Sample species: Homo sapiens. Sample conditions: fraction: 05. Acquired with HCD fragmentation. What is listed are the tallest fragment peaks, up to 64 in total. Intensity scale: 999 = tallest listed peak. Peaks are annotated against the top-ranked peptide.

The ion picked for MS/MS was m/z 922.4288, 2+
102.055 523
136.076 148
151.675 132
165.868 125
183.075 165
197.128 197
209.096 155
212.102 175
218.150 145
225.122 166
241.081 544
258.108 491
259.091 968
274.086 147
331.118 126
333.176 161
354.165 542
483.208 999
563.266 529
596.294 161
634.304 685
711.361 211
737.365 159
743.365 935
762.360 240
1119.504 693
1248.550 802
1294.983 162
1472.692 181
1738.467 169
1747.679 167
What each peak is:
102.055,immonium E
197.128,a(2)
218.150,y(2)
225.122,b(2)
241.081,int(EE-H2O)
259.091,int(EE)
333.176,y(3)
354.165,b(3)
483.208,b(4)
563.266,y(5)
596.294,b(5)
634.304,y(6)
762.360,y(7)
1119.504,y(10)
1248.550,y(11)
1472.692,y(13)-H2O
Peptide matches: {"(-17.03)-QLEELEDELQATEDAK": "confident"}
Modifications: cyclisation to pyroglutamate on the N-terminus
Explained intensity: 68%
Bonds covered: 10 of 15
Observed mass: 1842.843 Da
Residues whose order the peaks leave open: Q1-L2, D7-L9, T12-E13, A15-K16